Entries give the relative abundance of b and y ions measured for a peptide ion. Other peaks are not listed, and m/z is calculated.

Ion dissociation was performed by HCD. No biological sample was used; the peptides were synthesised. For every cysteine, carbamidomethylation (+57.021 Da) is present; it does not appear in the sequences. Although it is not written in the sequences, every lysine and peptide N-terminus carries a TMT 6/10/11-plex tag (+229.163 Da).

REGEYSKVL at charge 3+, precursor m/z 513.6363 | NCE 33
351.193 : 100 <b4++>
675.460 : 43 <y4>
588.428 : 37 <y3>
231.170 : 29 <y2>
838.524 : 29 <y5>
654.869 : 27 <b7++>
432.724 : 24 <b5++>
258.161 : 19 <b2++>
132.102 : 17 <y1>
286.671 : 11 <b3++>
704.403 : 10 <b8++>
193.639 : 8 <b1++>
701.378 : 8 <b4>
577.319 : 6 <y8++>
1024.588 : 6 <y7>
515.314 : 5 <b2>
386.271 : 3 <b1>
419.765 : 3 <y5++>
1153.630 : 3 <y8>

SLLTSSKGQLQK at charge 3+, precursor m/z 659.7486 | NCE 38
376.276 : 100 <y1>
317.202 : 73 <b1>
430.286 : 73 <b2>
504.334 : 64 <y2>
543.370 : 64 <b3>
667.414 : 64 <y8++>
680.914 : 64 <b9++>
617.418 : 55 <y3>
717.938 : 55 <y9++>
802.498 : 55 <y5>
580.382 : 45 <y6++>
774.480 : 45 <y10++>
801.485 : 45 <b11++>
644.418 : 36 <b4>
588.374 : 27 <b7++>
616.884 : 27 <b8++>
623.898 : 27 <y7++>
737.456 : 27 <b10++>
831.022 : 27 <y11++>
745.477 : 18 <y4>
731.450 : 9 <b5>

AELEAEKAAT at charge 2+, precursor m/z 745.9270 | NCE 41
672.377 : 100 <b4>
430.250 : 90 <b2>
872.456 : 75 <b6>
743.414 : 51 <b5>
615.361 : 50 <b7++>
543.334 : 48 <b3>
301.207 : 44 <b1>
619.398 : 25 <y4>
819.477 : 23 <y6>
650.879 : 19 <b8++>
686.398 : 19 <b9++>
748.440 : 15 <y5>
948.520 : 14 <y7>
1061.604 : 13 <y8>
1190.647 : 13 <y9>

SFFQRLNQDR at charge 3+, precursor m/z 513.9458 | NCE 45
175.119 : 100 <y1>
464.271 : 74 <b2>
317.202 : 49 <b1>
611.339 : 29 <b3>
645.331 : 27 <y5>
532.247 : 23 <y4>
739.398 : 13 <b4>
448.253 : 12 <b5++>
290.146 : 10 <y2>
418.204 : 8 <y3>
561.817 : 5 <b7++>
683.359 : 4 <b9++>
538.783 : 2 <y8++>
625.846 : 2 <b8++>
1122.626 : 1 <b7>

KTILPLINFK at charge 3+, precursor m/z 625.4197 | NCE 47
401.284 : 100 <b3++>
344.742 : 93 <b2++>
457.826 : 71 <b4++>
376.276 : 56 <y1>
637.387 : 52 <y3>
523.344 : 37 <y2>
587.428 : 29 <b1>
688.476 : 26 <b2>
801.560 : 25 <b3>
750.471 : 23 <y4>
294.218 : 18 <b1++>
506.352 : 17 <b5++>
914.644 : 16 <b4>
960.608 : 15 <y6>
863.555 : 9 <y5>
562.894 : 7 <b6++>
1011.697 : 3 <b5>

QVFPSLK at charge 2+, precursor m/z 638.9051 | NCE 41
358.229 : 100 <b1>
673.445 : 72 <y4>
457.297 : 49 <b2>
376.276 : 40 <y1>
820.513 : 30 <y5>
604.366 : 26 <b3>
489.360 : 18 <y2>
576.392 : 16 <y3>
788.450 : 8 <b5>
919.581 : 7 <y6>

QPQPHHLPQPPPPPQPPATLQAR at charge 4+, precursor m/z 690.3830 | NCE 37
646.857 : 100 <b9++>
431.574 : 48 <b9+++>
853.489 : 37 <y8>
534.301 : 31 <b7++>
427.248 : 27 <y8++>
477.759 : 18 <b6++>
756.436 : 16 <y7>
463.924 : 14 <b10+++>
1078.600 : 10 <y10>
378.722 : 9 <y7++>
583.340 : 8 <b3>
588.346 : 8 <y5>
358.229 : 6 <b1>
659.383 : 6 <y6>
817.452 : 6 <b5>
582.827 : 4 <b8++>
695.383 : 4 <b10++>
1067.595 : 4 <b7>
1175.653 : 4 <y11>
175.119 : 3 <y1>
409.230 : 3 <b5++>
496.275 : 3 <b11+++>
954.511 : 3 <b6>
487.299 : 2 <y4>
636.857 : 2 <y12++>
743.909 : 2 <b11++>
981.548 : 2 <y9>
1292.706 : 2 <b9>
374.215 : 1 <y3>
388.887 : 1 <b8+++>
528.626 : 1 <b12+++>
685.383 : 1 <y13++>
792.436 : 1 <b12++>
1272.706 : 1 <y12>

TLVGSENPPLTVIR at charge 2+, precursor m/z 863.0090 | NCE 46
331.218 : 100 <b1>
444.302 : 62 <b2>
175.119 : 59 <y1>
543.370 : 30 <b3>
930.509 : 26 <b7>
795.509 : 24 <y7>
816.466 : 22 <b6>
600.392 : 20 <b4>
687.424 : 17 <b5>
288.203 : 11 <y2>
909.552 : 8 <y8>
387.271 : 7 <y3>
488.319 : 6 <y4>
698.456 : 6 <y6>
601.403 : 5 <y5>
1182.648 : 5 <y11>
1281.716 : 3 <y12>
1038.594 : 1 <y9>
1125.626 : 1 <y10>
1394.800 : 1 <y13>

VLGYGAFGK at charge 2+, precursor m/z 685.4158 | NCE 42
329.239 : 100 <b1>
433.297 : 43 <y2>
499.344 : 42 <b3>
442.323 : 38 <b2>
580.366 : 34 <y3>
708.424 : 31 <y5>
719.429 : 28 <b5>
928.509 : 27 <y7>
1041.593 : 23 <y8>
376.276 : 22 <y1>
790.466 : 20 <b6>
662.407 : 17 <b4>
651.403 : 14 <y4>
871.488 : 13 <y6>
937.534 : 6 <b7>
994.556 : 3 <b8>

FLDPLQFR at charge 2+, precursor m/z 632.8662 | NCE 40
660.383 : 100 <y5>
605.350 : 58 <b3>
175.119 : 17 <y1>
377.239 : 17 <b1>
490.323 : 10 <b2>
815.486 : 8 <b5>
702.402 : 6 <b4>
322.187 : 5 <y2>
943.545 : 3 <b6>
450.246 : 2 <y3>
563.330 : 1 <y4>

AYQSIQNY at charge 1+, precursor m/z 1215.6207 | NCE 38
592.329 : 100 <b3>
679.361 : 98 <b4>
301.207 : 87 <b1>
464.271 : 80 <b2>
792.445 : 18 <b5>
920.504 : 12 <b6>
1034.547 : 3 <b7>
182.081 : 2 <y1>
296.124 : 2 <y2>

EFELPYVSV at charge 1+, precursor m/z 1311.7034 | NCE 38
635.324 : 100 <b3>
359.213 : 33 <b1>
506.281 : 27 <b2>
748.408 : 25 <b4>
845.461 : 5 <b5>
1008.524 : 4 <b6>
205.118 : 2 <y2>

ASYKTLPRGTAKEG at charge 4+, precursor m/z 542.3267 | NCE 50
454.784 : 100 <b4++>
505.308 : 81 <b5++>
388.239 : 76 <b2>
301.207 : 63 <b1>
562.340 : 48 <y3>
791.446 : 31 <y6>
551.303 : 28 <b3>
561.850 : 27 <b6++>
633.377 : 24 <y4>
734.425 : 12 <y5>
522.804 : 10 <y8++>
610.376 : 5 <b7++>
629.869 : 5 <y10++>
1044.600 : 5 <y8>
1009.608 : 4 <b5>
511.977 : 3 <b10+++>
539.335 : 3 <y11+++>
579.346 : 3 <y9++>
622.700 : 3 <y13+++>
802.980 : 3 <b11++>
947.547 : 3 <y7>

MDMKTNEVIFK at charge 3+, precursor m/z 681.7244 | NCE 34
654.838 : 100 <b7++>
704.372 : 86 <b8++>
376.276 : 85 <y1>
784.468 : 53 <y9++>
523.344 : 45 <y2>
476.238 : 44 <b2>
760.914 : 42 <b9++>
636.428 : 40 <y3>
590.317 : 20 <b6++>
735.497 : 20 <y4>
841.981 : 18 <y10++>
834.449 : 16 <b10++>
361.211 : 14 <b1>
533.295 : 13 <b5++>
482.772 : 12 <b4++>
864.539 : 12 <y5>
718.948 : 9 <y8++>
1079.630 : 9 <y7>
978.582 : 7 <y6>